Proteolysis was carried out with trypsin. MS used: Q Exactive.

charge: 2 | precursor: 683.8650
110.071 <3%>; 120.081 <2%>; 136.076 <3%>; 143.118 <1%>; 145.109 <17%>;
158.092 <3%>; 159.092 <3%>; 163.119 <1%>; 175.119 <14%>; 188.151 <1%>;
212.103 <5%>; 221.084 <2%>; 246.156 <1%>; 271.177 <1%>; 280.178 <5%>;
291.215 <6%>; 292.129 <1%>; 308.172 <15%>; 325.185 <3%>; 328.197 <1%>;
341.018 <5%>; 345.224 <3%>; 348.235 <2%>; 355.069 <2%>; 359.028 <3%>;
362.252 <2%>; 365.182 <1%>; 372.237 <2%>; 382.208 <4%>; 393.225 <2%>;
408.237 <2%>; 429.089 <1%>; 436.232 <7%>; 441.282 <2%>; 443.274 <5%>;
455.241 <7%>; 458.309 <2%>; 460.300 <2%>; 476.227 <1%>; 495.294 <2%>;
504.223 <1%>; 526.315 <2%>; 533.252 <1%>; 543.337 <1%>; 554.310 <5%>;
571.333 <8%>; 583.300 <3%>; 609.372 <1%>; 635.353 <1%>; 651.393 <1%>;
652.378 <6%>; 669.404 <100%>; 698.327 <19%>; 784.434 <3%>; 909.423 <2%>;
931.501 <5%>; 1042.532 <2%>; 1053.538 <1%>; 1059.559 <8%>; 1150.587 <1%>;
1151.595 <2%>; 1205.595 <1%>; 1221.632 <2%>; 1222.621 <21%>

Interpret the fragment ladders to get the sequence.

Precursor (2+) at m/z 683.8650: neutral mass 1365.715 Da.

From a start of water plus a proton (19.018), the y ions read from the C-terminal end:
y1 175.119: +156.101 = R
y3 345.224: +170.105 = a gap consistent with A + V, or G + L/I
y4 458.309: +113.085 = L/I
y6 669.404: +211.095 = a gap consistent with N + P
y7 784.434: +115.030 = D
y8 931.501: +147.067 = F
y9 1059.559: +128.058 = Q
Remainder from the last y ion to MH+: 307.16 = Y with the terminal +144.10

For the b series, read from the N-terminus and start from a proton (1.007):
b1 308.172: +307.165 = Y with the terminal +144.10
b2 436.232: +128.060 = Q
b3 583.300: +147.068 = F
b4 698.327: +115.027 = D
b6 909.423: +211.096 = a gap consistent with N + P

Reading, N- to C-terminus: [iTRAQ4plex]-YQFD(211.096 Da)L(170.105 Da)R (unresolved stretches are given as masses). Any L could be I.

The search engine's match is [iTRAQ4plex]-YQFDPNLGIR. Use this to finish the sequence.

211.096 = PN (calculated 211.096)
170.105 = GI (calculated 170.106)
The peptide's calculated mass is 1365.716 Da.

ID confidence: firm, 99%
Assignments: 120.08 is F immonium | 136.08 is Y immonium | 145.11 is cleaved tag | 158.09 is y1-NH3 | 175.12 is y1 | 212.10 is int PN | 271.18 is y2-NH3 | 280.18 is a1 | 308.17 is b1 | 325.19 is int PNL | 328.20 is y3-NH3 | 345.22 is y3 | 382.21 is int PNLG | 408.24 is a2 | 436.23 is b2 | 441.28 is y4-NH3 | 458.31 is y4 | 495.29 is int PNLGI | 583.30 is b3 | 652.38 is y6-NH3 | 669.40 is y6 | 698.33 is b4 | 784.43 is y7 | 909.42 is b6 | 931.50 is y8 | 1042.53 is y9-NH3 | 1059.56 is y9